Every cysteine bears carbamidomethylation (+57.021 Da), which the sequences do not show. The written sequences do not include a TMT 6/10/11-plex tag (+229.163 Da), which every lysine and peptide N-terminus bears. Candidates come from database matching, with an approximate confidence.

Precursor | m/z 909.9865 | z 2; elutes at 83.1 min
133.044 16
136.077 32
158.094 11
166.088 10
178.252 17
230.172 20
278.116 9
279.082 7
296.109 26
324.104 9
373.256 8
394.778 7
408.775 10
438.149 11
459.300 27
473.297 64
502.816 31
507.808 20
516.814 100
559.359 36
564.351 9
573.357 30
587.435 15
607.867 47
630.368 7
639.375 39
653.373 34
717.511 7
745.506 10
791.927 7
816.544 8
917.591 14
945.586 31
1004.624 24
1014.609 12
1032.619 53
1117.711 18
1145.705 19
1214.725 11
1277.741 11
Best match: KGTAESICYNAF
Certainty: 0.99
Alternatives: none
PTMs: only the fixed ones
Mass error: +10.8 ppm
Intensity explained: 62%
Termini: one end was not made by the enzyme
Peak assignments: 133.044 = C(cam) immonium | 136.077 = Y immonium | 166.088 = y1 | 230.172 = intact tag | 278.116 = int(YN) | 296.109 = int(CY-CO) | 324.104 = int(CY) | 438.149 = int(CYN) | 507.808 = b6-H2O^2+ | 516.814 = b6^2+ | 564.351 = b7-H2O^2+ | 573.357 = b7^2+ | 587.435 = b1 | 653.373 = b8^2+ | 717.511 = a3 | 745.506 = b3 | 791.927 = b10^2+ | 816.544 = b4 | 917.591 = a5 | 945.586 = b5 | 1004.624 = a6 | 1014.609 = b6-H2O | 1032.619 = b6 | 1117.711 = a7 | 1145.705 = b7

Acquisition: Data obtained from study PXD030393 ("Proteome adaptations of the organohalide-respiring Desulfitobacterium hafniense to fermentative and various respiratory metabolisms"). Sample from Desulfitobacterium hafniense DCB-2. The sample: strain: DCB-2; material: cells; extract: OFF-Gel peptide fraction; fraction: 06. The enzyme used for digestion was trypsin. Fragmentation: HCD; instrument: Orbitrap Fusion Lumos.